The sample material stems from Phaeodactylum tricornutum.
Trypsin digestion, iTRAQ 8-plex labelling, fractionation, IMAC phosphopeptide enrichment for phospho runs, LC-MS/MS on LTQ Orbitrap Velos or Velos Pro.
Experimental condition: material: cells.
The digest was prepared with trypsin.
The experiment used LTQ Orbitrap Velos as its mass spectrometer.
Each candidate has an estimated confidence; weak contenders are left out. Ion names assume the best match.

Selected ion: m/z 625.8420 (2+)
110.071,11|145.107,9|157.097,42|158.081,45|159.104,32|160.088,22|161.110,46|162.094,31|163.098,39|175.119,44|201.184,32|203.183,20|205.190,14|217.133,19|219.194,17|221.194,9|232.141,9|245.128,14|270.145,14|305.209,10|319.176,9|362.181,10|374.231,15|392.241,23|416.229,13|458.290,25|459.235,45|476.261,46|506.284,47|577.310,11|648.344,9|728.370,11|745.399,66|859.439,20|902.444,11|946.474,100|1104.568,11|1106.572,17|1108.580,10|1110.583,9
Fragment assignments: y1 +R at 175.119 | y2 +G at 232.141 | y4 +PF at 476.261 | y5 +T at 577.310 | y6 +A at 648.344 | y7 +P at 745.399 | y8 +N at 859.439 | b1 +[iTRAQ8plex]-S at 392.241 | b2 +N at 506.284 | y3-NH3 at 362.181 | y4-NH3 at 459.235 | y7-NH3 at 728.370 | int. PAT at 270.145
Potential peptides: {"[iTRAQ8plex]-SNPATPFGR": 0.99}
Mods: an iTRAQ 8-plex tag on the N-terminus | Elemental formula: C48[13C]7H87N16[15N]O16 | Calculated monoisotopic mass: 1249.6722 Da | Bond coverage: 7 of 8 | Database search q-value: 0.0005 | Observed mass: 1249.669 Da